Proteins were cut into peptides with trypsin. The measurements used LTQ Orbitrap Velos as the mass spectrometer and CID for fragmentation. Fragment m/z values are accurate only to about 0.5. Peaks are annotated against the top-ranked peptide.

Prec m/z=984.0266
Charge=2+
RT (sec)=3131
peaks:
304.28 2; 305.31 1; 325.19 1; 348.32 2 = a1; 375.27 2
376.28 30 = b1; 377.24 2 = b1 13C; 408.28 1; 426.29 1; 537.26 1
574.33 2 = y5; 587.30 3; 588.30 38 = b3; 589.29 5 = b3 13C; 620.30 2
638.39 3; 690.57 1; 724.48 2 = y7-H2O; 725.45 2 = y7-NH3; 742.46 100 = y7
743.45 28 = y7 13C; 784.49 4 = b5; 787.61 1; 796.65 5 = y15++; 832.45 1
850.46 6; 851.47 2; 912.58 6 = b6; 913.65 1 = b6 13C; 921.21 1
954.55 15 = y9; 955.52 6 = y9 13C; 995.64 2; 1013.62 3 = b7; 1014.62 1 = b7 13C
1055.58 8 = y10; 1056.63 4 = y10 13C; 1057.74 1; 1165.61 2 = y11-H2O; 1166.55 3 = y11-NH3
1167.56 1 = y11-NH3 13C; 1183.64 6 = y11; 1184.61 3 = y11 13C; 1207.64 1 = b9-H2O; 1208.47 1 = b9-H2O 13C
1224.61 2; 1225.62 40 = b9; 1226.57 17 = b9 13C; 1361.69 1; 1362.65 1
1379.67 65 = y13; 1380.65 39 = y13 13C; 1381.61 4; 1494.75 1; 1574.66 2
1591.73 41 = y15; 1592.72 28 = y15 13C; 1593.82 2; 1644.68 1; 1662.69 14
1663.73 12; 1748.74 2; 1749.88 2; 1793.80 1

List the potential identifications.
(itraq8)-APDPVQTPDPASAQLR, secure

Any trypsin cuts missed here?
No.

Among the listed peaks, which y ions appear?
y5, y7, y9, y10, y11, y13 and y15.

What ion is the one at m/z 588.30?
Assignment for m/z 588.30: b3, i.e. the first 3 residues (APD), charge 1+.

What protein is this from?
Acyl-CoA (8-3)-desaturase (Fads1, Q920R3, Rattus norvegicus), residues 2 to 17.